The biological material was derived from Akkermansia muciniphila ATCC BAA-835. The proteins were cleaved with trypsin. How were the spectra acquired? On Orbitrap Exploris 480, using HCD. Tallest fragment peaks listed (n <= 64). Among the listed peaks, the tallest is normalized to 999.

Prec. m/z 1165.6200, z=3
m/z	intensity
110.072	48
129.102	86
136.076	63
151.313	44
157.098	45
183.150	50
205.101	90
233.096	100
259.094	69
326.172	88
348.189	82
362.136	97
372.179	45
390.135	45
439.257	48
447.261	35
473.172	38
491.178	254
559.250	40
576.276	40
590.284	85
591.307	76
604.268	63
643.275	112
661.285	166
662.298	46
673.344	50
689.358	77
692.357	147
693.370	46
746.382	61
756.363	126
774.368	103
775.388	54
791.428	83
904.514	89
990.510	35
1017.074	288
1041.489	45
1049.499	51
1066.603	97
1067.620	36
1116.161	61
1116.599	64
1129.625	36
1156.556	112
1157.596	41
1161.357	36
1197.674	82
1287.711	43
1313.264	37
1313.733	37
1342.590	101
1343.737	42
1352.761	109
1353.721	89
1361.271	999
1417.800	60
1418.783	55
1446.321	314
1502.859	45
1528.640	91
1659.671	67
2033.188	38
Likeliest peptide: TMEEIGLPTEYVVPLTRYTNGLILVTGSVGSGK (confidence 99%)
PTMs: none | Formula: C156H256N38O50S | Monoisotopic mass: 3493.8378 Da | Matched intensity: 70% | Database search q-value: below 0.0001 | From protein: Twitching motility protein (Amuc_0165, B2ULW5) | Protein positions: 112-144 | Species: Akkermansia muciniphila | Order taken from the database: T1-M2, P8-E10, P14-I23, G27-S28, G30-K33
What each peak is:
110.072	48	n/a
129.102	86	y_1-H2O
136.076	63	immonium Y
151.313	44	n/a
157.098	45	internal VG
183.150	50	n/a
205.101	90	a_2
233.096	100	b_2
259.094	69	internal EE
326.172	88	n/a
348.189	82	y_4
362.136	97	b_3
372.179	45	internal EEI
390.135	45	internal MEE
439.257	48	n/a
447.261	35	y_5
473.172	38	b_4-H2O
491.178	254	b_4
559.250	40	n/a
576.276	40	n/a
590.284	85	internal PTEYV
591.307	76	y_7
604.268	63	b_5
643.275	112	b_6-H2O
661.285	166	b_6
662.298	46	n/a
673.344	50	n/a
689.358	77	n/a
692.357	147	y_8
693.370	46	n/a
746.382	61	a_7
756.363	126	b_7-H2O
774.368	103	b_7
775.388	54	n/a
791.428	83	y_9
904.514	89	y_10
990.510	35	n/a
1017.074	288	y_20^2
1041.489	45	n/a
1049.499	51	n/a
1066.603	97	y_21^2
1067.620	36	n/a
1116.161	61	y_22^2
1116.599	64	n/a
1129.625	36	n/a
1156.556	112	n/a
1157.596	41	n/a
1161.357	36	n/a
1197.674	82	y_23^2
1287.711	43	n/a
1313.264	37	n/a
1313.733	37	n/a
1342.590	101	n/a
1343.737	42	b_24-H2O^2
1352.761	109	n/a
1353.721	89	n/a
1361.271	999	y_26^2
1417.800	60	y_27^2
1418.783	55	n/a
1446.321	314	y_28^2
1502.859	45	y_29^2
1528.640	91	n/a
1659.671	67	n/a
2033.188	38	n/a